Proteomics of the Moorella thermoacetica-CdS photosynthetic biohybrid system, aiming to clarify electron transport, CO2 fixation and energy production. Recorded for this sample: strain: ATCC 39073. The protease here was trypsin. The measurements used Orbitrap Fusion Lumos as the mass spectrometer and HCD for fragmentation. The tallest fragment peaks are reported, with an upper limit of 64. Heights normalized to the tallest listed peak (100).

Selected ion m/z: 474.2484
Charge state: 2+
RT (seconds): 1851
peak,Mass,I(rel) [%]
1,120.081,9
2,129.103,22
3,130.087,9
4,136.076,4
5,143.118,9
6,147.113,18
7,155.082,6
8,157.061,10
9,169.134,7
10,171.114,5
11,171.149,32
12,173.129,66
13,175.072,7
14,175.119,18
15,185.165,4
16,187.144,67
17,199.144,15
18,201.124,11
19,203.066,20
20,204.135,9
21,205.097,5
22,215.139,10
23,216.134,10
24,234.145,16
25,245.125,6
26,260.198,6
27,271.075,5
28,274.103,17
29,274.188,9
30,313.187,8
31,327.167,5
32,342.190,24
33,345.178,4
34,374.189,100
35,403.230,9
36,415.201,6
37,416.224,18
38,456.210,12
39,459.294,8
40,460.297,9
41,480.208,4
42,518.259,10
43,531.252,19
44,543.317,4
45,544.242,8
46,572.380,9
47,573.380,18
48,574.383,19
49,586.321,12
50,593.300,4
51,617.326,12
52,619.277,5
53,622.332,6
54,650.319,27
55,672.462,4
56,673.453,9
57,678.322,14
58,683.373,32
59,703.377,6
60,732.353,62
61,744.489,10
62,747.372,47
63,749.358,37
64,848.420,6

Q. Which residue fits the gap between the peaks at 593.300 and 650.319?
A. Between the peaks lies a gap of 57.019, matching glycine (G), for which the residue mass is 57.021.

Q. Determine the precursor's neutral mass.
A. Take the m/z, subtract 1.00728, multiply what remains by 2, and you get 946.482 Da.

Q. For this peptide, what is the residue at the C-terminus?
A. The residue is lysine (K).

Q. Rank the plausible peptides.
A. SIPGLM(ox)EGK [0.99]

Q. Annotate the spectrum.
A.
* 147.113 = y1
* 204.135 = y2
* 480.208 = y4
* 593.300 = y5
* 650.319 = y6
* 747.372 = y7
* 374.189 = y7^2
* 201.124 = b2
* 129.103 = y1-H2O
* 130.087 = y1-NH3
* 586.321 = y6-CH4SO
* 683.373 = y7-CH4SO
* 342.190 = y7-CH4SO^2
* 173.129 = a2
* 415.201 = int. PGLM(ox)
* 544.242 = int. PGLM(ox)E
Probably mixed in: TIDVDEVR (2+), giving y1 175.119, b2 215.139, y2 274.188, y3 403.230, y4 518.259, y5 617.326, y6 732.353